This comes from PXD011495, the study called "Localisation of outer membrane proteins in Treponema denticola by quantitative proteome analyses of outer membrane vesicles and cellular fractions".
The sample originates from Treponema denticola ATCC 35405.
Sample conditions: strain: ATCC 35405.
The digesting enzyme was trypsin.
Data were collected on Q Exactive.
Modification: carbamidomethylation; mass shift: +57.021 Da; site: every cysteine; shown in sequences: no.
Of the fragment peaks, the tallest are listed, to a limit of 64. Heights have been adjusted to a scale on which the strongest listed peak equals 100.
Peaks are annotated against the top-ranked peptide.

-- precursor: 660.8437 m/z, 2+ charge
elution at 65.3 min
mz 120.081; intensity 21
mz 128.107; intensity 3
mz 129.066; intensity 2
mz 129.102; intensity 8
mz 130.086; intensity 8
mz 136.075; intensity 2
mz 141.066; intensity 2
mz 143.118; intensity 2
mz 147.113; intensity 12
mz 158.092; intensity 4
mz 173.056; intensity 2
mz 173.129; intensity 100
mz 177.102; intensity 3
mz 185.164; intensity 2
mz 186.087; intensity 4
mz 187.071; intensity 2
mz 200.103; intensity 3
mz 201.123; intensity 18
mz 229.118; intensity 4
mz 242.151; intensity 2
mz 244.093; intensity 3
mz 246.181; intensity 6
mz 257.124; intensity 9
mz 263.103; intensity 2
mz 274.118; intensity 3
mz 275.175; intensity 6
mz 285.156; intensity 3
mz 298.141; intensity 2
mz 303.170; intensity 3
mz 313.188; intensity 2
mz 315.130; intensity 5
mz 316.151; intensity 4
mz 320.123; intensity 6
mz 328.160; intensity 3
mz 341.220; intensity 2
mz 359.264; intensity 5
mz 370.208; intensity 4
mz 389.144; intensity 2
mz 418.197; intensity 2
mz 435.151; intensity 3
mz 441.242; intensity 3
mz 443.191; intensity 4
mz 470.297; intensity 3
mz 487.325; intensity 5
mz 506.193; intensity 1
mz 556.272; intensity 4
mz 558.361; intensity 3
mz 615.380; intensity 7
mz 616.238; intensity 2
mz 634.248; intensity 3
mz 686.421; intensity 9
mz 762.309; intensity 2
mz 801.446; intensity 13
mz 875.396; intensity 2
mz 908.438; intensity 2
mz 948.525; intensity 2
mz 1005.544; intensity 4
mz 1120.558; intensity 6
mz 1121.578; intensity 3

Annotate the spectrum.
147.113 → y1+
246.181 → y2+
359.264 → y3+
487.325 → y4+
558.361 → y5+
615.380 → y6+
686.421 → y7+
801.446 → y8+
948.525 → y9+
1005.544 → y10+
1120.558 → y11+
201.123 → b2+
316.151 → b3+
129.102 → y1-H2O+
130.086 → y1-NH3+
470.297 → y4-NH3+
298.141 → b3-H2O+
173.129 → a2+
129.066 → int AG
173.056 → int DG
187.071 → int DA
200.103 → int AQ
229.118 → int LD
242.151 → int QL
244.093 → int DAG
257.124 → int GAQ
263.103 → int FD
313.188 → int AQL
315.130 → int DAGA
320.123 → int DGF
328.160 → int AGAQ
341.220 → int QLV
370.208 → int GAQL
435.151 → int DGFD
120.081 → immonium F

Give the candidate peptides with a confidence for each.
SLDGFDAGAQLVK - 0.99

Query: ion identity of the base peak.
m/z 173.129 is labelled a2+, which refers to the first 2 residues (SL), charge 1+, minus CO.

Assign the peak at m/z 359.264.
The peak at m/z 359.264 comes from y3+, that is, the last 3 residues (LVK), charge 1+.